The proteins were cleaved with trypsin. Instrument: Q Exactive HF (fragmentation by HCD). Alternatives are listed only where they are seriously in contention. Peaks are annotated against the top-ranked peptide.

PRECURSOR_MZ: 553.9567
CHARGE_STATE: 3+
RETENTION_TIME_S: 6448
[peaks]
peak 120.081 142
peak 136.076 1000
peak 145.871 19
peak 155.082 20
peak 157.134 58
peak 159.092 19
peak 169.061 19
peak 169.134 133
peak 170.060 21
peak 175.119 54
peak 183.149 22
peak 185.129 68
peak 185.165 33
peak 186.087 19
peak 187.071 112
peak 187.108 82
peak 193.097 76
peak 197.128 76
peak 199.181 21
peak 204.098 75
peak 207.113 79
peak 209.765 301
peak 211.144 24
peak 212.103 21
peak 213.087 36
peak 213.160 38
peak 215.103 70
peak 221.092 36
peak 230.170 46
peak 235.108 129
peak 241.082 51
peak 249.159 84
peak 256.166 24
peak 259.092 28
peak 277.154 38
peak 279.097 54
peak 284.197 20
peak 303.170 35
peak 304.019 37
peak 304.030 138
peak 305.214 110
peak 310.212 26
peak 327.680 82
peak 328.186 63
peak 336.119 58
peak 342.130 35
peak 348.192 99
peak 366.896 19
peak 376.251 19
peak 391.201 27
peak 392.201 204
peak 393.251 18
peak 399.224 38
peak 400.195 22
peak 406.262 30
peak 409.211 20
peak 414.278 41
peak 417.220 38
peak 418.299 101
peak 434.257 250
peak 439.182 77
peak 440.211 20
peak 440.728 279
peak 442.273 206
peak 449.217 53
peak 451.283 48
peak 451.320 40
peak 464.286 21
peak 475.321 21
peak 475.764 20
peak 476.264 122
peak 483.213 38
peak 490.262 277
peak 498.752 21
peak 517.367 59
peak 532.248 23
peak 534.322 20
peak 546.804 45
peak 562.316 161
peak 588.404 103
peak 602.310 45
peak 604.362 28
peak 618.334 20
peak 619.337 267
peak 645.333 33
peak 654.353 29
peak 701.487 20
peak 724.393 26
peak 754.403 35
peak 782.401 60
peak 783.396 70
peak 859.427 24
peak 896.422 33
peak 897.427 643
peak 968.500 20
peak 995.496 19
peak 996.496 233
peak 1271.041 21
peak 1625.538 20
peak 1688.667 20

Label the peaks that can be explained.
y2 +AN 204.098, b1 +[TMTpro]-E 434.257, b2 +Q 562.316, b3 +G 619.337, b4 +Y 782.401, b5 +D 897.427, b6 +V 996.496, y2-H2O 186.087, y2-NH3 187.071, b3-NH3 602.310, a1 406.262, a2 534.322, a4 754.403, a6 968.500, VIA internal 284.197, DVI internal 328.186, GYD internal 336.119, IAY internal 348.192, DVIA internal 399.224, immonium Y 136.076, cleaved tag 305.214

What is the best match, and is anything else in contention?
  [TMTpro]-EQGYDVIAYLAN (confidence 99%)

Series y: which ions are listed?
y2.